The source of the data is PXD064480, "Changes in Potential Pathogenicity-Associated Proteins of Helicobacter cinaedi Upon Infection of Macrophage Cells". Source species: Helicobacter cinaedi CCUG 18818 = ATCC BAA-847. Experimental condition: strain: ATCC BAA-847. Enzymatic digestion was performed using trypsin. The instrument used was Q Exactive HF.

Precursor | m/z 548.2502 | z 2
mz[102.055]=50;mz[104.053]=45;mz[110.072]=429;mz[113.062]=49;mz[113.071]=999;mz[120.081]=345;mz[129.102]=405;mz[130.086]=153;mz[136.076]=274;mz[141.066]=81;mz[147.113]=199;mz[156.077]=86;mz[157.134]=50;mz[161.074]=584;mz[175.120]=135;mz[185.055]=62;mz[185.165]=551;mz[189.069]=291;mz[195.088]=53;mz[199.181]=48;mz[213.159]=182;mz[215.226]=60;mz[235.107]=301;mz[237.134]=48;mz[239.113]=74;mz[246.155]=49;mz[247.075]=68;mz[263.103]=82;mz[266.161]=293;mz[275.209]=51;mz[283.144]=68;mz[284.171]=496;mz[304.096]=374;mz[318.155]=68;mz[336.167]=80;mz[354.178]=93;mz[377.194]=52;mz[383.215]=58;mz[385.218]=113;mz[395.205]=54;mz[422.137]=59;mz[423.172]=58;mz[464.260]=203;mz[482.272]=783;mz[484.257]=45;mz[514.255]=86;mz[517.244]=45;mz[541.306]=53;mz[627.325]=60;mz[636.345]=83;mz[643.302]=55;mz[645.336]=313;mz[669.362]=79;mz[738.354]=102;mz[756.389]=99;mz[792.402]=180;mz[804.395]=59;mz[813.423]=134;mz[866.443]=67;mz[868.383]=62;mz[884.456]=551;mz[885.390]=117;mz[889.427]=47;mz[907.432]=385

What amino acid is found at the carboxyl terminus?
K = lysine.

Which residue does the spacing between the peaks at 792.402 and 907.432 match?
The distance between the peaks is 115.030, which fits the residue mass of aspartate (D), 115.027.

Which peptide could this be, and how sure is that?
GMDFYPTHK [high]

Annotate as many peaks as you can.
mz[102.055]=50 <unassigned>;mz[104.053]=45 <M immonium>;mz[110.072]=429 <H immonium>;mz[113.062]=49 <unassigned>;mz[113.071]=999 <unassigned>;mz[120.081]=345 <F immonium>;mz[129.102]=405 <y1-H2O+>;mz[130.086]=153 <y1-NH3+>;mz[136.076]=274 <Y immonium>;mz[141.066]=81 <unassigned>;mz[147.113]=199 <y1+>;mz[156.077]=86 <unassigned>;mz[157.134]=50 <unassigned>;mz[161.074]=584 <a2+>;mz[175.120]=135 <unassigned>;mz[185.055]=62 <unassigned>;mz[185.165]=551 <unassigned>;mz[189.069]=291 <b2+>;mz[195.088]=53 <unassigned>;mz[199.181]=48 <unassigned>;mz[213.159]=182 <unassigned>;mz[215.226]=60 <unassigned>;mz[235.107]=301 <internal DF-CO>;mz[237.134]=48 <unassigned>;mz[239.113]=74 <internal TH>;mz[246.155]=49 <unassigned>;mz[247.075]=68 <internal MD>;mz[263.103]=82 <internal DF>;mz[266.161]=293 <y2-H2O+>;mz[275.209]=51 <unassigned>;mz[283.144]=68 <unassigned>;mz[284.171]=496 <y2+>;mz[304.096]=374 <b3+>;mz[318.155]=68 <internal PTH-H2O>;mz[336.167]=80 <internal PTH>;mz[354.178]=93 <unassigned>;mz[377.194]=52 <unassigned>;mz[383.215]=58 <unassigned>;mz[385.218]=113 <y3+>;mz[395.205]=54 <unassigned>;mz[422.137]=59 <unassigned>;mz[423.172]=58 <unassigned>;mz[464.260]=203 <y4-H2O+>;mz[482.272]=783 <y4+>;mz[484.257]=45 <unassigned>;mz[514.255]=86 <unassigned>;mz[517.244]=45 <unassigned>;mz[541.306]=53 <unassigned>;mz[627.325]=60 <y5-H2O+>;mz[636.345]=83 <unassigned>;mz[643.302]=55 <unassigned>;mz[645.336]=313 <y5+>;mz[669.362]=79 <unassigned>;mz[738.354]=102 <unassigned>;mz[756.389]=99 <unassigned>;mz[792.402]=180 <y6+>;mz[804.395]=59 <unassigned>;mz[813.423]=134 <unassigned>;mz[866.443]=67 <unassigned>;mz[868.383]=62 <unassigned>;mz[884.456]=551 <unassigned>;mz[885.390]=117 <unassigned>;mz[889.427]=47 <y7-H2O+>;mz[907.432]=385 <y7+>

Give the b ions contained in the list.
b2 and b3.

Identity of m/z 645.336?
Peak m/z 645.336 -> y5+: the last 5 residues (YPTHK), charge 1+.